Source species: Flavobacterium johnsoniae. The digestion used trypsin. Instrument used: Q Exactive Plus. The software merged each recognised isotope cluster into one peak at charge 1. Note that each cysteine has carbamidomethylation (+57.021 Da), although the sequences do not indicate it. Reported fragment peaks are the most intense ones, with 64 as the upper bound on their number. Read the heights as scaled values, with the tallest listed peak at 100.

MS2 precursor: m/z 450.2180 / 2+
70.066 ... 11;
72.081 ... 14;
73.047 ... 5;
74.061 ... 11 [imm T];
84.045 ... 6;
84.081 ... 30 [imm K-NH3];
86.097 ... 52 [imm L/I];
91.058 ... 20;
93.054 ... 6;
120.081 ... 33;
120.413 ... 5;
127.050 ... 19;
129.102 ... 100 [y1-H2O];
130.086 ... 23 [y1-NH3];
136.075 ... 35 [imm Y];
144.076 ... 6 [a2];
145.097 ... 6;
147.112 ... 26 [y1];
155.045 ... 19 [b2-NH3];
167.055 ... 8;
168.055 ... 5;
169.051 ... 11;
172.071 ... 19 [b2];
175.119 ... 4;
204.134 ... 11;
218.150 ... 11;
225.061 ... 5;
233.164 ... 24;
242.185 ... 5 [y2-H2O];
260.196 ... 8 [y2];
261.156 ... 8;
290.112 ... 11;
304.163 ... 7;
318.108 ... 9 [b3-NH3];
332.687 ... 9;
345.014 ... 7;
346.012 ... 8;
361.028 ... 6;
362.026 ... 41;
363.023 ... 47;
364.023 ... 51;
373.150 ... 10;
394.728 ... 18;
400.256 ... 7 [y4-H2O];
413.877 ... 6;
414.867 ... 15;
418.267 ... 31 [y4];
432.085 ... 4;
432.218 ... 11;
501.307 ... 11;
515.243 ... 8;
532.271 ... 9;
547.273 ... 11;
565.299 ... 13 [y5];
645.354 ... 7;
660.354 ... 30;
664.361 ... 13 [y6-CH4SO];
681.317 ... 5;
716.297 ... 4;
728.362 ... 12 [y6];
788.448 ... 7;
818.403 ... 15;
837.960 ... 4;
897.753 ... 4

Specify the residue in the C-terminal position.
K, that is, lysine.

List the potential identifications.
GNYM[Oxidation]GTLK (99%)

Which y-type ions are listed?
y1, y2, y4, y5 and y6.